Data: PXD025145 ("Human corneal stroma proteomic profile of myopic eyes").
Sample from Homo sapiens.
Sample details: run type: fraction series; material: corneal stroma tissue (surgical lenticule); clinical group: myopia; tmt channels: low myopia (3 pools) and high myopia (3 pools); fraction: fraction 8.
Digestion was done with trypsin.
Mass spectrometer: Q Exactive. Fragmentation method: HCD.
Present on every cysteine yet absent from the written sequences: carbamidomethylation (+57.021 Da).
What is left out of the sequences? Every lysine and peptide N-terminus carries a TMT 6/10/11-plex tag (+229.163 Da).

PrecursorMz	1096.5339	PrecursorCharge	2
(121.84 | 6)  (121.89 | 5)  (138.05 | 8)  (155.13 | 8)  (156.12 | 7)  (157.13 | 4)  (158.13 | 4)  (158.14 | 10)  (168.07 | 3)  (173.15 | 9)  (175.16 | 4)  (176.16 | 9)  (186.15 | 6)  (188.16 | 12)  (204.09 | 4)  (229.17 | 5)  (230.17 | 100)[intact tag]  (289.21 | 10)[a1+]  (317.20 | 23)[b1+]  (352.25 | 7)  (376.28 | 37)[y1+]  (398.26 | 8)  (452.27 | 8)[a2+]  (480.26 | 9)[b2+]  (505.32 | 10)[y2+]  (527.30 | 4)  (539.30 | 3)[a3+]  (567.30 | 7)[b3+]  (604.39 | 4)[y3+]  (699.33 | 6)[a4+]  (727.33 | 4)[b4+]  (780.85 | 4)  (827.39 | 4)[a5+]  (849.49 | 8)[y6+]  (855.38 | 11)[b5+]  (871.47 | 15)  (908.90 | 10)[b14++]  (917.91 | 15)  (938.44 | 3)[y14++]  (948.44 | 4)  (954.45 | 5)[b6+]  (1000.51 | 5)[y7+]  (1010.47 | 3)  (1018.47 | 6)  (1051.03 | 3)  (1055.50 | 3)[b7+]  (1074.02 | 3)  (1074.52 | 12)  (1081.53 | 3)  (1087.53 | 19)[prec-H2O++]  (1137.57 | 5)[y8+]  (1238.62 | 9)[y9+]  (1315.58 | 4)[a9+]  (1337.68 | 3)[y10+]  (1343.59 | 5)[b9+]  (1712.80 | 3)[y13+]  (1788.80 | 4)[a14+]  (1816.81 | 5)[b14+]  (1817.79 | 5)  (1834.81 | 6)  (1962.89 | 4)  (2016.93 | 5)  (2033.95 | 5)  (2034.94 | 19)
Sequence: SYSCQVTHEGSTVEK with a sodium ion in place of a proton (+21.982 Da) (unlocalised) (0.90)
Measured neutral mass: 2191.053 Da